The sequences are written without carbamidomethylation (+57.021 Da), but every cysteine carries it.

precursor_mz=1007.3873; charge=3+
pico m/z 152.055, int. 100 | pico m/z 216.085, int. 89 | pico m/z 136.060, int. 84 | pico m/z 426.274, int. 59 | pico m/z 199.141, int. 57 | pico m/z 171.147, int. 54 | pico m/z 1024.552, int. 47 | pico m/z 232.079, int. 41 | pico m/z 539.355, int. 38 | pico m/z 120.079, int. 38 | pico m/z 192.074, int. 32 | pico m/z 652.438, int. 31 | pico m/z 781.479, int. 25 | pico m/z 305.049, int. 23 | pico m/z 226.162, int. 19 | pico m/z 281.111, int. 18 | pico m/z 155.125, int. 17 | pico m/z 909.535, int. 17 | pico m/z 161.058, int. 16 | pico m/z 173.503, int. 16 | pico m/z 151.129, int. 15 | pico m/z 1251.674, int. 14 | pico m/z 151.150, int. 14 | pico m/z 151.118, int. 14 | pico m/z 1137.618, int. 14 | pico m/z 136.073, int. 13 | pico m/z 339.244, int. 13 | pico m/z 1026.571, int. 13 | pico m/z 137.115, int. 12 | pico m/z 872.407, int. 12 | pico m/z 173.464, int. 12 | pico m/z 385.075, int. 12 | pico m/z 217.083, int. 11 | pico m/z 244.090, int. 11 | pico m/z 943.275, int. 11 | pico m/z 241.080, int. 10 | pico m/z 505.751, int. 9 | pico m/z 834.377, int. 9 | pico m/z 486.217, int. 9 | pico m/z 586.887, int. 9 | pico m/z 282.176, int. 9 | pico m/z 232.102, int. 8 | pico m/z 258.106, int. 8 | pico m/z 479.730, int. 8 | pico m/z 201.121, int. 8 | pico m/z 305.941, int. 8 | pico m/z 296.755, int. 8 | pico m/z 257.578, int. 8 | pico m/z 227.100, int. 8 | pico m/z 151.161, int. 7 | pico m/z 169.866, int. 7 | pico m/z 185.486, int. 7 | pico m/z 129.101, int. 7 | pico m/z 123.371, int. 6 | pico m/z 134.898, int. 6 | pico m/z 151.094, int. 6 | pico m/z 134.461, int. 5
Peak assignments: y(4) 426.274; b(2) 199.141; a(2) 171.147; y(9) 1024.552; y(5) 539.355; y(6) 652.438; y(7) 781.479; y(2) 226.162; y(1) 155.125; y(8) 909.535; y(11) 1251.674; y(3) 339.244; y(1)-H2O 137.115; internal LDQE 486.217
Interpretation: VVIDS[Phospho]DT[Phospho]EDS[Phospho]GS[Phospho]DENLDQELLSLAK[Label:13C(6)15N(2)] (99%)
PTMs: phosphorylation on S5, phosphorylation on T7, phosphorylation on S10, phosphorylation on S12 and a heavy SILAC label on K25
Elemental formula: C105[13C]6H186N26[15N]2O61P4
Monoisotopic mass: 3019.1406 Da
Precursor error: -0.2 ppm
Share of listed intensity explained: 35%
Bond coverage: 11 of 24
Taxon: Homo sapiens
Residues the ladder does not order: I3-E14, N15-L16

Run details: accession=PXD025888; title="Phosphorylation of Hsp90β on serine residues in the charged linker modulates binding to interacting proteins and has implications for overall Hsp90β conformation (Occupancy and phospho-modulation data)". The sample under study is from Homo sapiens. Instrument of acquisition: Orbitrap Fusion.